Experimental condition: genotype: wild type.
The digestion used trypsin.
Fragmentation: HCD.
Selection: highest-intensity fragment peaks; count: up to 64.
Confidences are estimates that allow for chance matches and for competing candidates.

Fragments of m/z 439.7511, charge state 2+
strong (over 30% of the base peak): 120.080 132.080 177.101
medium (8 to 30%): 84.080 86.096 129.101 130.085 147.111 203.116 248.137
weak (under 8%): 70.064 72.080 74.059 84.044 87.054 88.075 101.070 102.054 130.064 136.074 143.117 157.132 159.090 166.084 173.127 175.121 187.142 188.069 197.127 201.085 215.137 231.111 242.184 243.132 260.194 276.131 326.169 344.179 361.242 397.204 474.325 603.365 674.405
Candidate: (cam)-FAELTLK
Assignment confidence: 75%
Precursor neutral mass: 877.488 Da
Marked peaks: 147.111 = y1, 260.194 = y2, 361.242 = y3, 474.325 = y4, 603.365 = y5, 674.405 = y6, 276.131 = b2, 129.101 = y1-H2O, 130.085 = y1-NH3, 242.184 = y2-H2O, 177.101 = a1, 248.137 = a2, 187.142 = internal-LT-CO, 197.127 = internal-LT-H2O, 201.085 = internal-AE, 215.137 = internal-LT, 243.132 = internal-EL, 326.169 = internal-ELT-H2O, 344.179 = internal-ELT, 74.059 = imm(T), 84.044 = imm(E-H2O), 84.080 = imm(K-NH3), 86.096 = imm(L/I), 102.054 = imm(E), 120.080 = imm(F)